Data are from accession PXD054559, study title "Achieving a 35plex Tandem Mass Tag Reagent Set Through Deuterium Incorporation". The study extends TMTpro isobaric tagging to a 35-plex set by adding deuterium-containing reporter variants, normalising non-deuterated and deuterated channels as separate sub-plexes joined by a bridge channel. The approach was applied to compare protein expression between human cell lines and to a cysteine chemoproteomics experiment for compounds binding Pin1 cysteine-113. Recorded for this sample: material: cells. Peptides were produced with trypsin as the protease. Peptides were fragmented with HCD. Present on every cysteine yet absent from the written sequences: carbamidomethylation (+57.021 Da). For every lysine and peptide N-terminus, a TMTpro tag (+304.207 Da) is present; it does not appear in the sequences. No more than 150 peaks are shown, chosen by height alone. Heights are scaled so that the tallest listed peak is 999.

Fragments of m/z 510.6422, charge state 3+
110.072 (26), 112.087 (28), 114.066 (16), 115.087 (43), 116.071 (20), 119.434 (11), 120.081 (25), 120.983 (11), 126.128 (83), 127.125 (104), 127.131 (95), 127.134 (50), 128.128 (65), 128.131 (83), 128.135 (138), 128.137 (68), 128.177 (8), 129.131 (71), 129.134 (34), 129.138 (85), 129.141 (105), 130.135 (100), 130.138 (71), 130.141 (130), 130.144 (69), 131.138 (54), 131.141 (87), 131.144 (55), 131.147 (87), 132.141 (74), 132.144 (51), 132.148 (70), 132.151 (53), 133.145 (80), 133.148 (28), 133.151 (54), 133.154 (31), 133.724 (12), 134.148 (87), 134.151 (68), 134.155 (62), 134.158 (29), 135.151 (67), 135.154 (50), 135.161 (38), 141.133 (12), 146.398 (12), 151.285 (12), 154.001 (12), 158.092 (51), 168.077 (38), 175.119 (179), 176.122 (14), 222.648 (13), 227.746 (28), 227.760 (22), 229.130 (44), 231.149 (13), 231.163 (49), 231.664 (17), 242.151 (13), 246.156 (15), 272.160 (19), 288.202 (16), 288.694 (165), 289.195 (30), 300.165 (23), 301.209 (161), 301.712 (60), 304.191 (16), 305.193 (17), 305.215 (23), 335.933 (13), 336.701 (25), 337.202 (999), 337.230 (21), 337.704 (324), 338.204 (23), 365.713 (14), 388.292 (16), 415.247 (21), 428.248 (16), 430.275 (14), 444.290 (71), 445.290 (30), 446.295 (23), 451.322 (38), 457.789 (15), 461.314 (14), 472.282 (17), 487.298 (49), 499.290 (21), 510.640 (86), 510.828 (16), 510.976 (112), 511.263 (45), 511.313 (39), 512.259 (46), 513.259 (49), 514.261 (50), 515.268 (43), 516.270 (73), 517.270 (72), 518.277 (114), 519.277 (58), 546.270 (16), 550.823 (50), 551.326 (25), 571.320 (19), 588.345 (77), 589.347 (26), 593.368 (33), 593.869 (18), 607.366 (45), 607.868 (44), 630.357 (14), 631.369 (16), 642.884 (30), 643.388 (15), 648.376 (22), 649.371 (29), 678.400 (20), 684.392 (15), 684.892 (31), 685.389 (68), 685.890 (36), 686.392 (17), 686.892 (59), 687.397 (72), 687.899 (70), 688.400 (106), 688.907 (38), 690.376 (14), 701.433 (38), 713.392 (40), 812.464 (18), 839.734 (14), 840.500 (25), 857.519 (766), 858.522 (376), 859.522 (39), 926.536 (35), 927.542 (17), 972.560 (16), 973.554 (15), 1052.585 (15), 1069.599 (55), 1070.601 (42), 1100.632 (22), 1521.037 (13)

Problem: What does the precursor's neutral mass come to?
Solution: From (m/z − 1.00728) × 3 we get 1528.905 Da.

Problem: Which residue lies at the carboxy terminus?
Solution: Arginine, written R.

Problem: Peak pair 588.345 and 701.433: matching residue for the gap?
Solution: The separation is 113.088, consistent with leucine or isoleucine (L/I) at residue mass 113.084.

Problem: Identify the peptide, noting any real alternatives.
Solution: {"RPN[Deamidated]GVITGLAAR": "confident"}

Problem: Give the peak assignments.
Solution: 175.119 (y1), 246.156 (y2), 430.275 (y4), 487.298 (y5), 588.345 (y6), 701.433 (y7), 857.519 (y9), 972.560 (y10), 1069.599 (y11), 461.314 (b1), 231.163 (b1++), 337.202 (b3++), 365.713 (b4++), 415.247 (b5++), 1100.632 (b8), 550.823 (b8++), 607.366 (b9++), 642.884 (b10++), 678.400 (b11++), 158.092 (y1-NH3), 229.130 (y2-NH3), 300.165 (y3-NH3), 571.320 (y6-NH3), 840.500 (y9-NH3), 1052.585 (y11-NH3), 713.392 (b4-NH3), 812.464 (b5-NH3), 510.640 (prec+++), 242.151 (internal GLA), 272.160 (internal ITG), 112.087 (imm(R-NH3)), 305.215 (cleaved tag), 126.128 (reporter ion), 127.125 (reporter ion), 127.131 (reporter ion), 127.134 (reporter ion), 128.128 (reporter ion), 128.131 (reporter ion), 128.135 (reporter ion), 128.137 (reporter ion), 129.131 (reporter ion), 129.134 (reporter ion), 129.138 (reporter ion), 129.141 (reporter ion), 130.135 (reporter ion), 130.138 (reporter ion), 130.141 (reporter ion), 130.144 (reporter ion), 131.138 (reporter ion), 131.141 (reporter ion), 131.144 (reporter ion), 131.147 (reporter ion), 132.141 (reporter ion), 132.144 (reporter ion), 132.148 (reporter ion), 132.151 (reporter ion), 133.145 (reporter ion), 133.148 (reporter ion), 133.151 (reporter ion), 133.154 (reporter ion), 134.148 (reporter ion), 134.151 (reporter ion), 134.155 (reporter ion), 134.158 (reporter ion), 135.151 (reporter ion), 135.154 (reporter ion), 135.161 (reporter ion), 176.122 (y1 13C), 231.664 (b1++ 13C), 337.704 (b3++ 13C), 338.204 (b3++ 13C2), 510.976 (prec+++ 13C), 511.313 (prec+++ 13C2), 551.326 (b8++ 13C), 589.347 (y6 13C), 607.868 (b9++ 13C), 643.388 (b10++ 13C), 858.522 (y9 13C), 859.522 (y9 13C2), 1070.601 (y11 13C)

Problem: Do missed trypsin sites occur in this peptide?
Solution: Count: 0.

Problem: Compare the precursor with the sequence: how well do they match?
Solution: Theoretical m/z = 510.6409, thus error = +2.5 ppm.

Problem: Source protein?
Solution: UAP56-interacting factor (FYTTD1, Q96QD9), residues 97 to 108.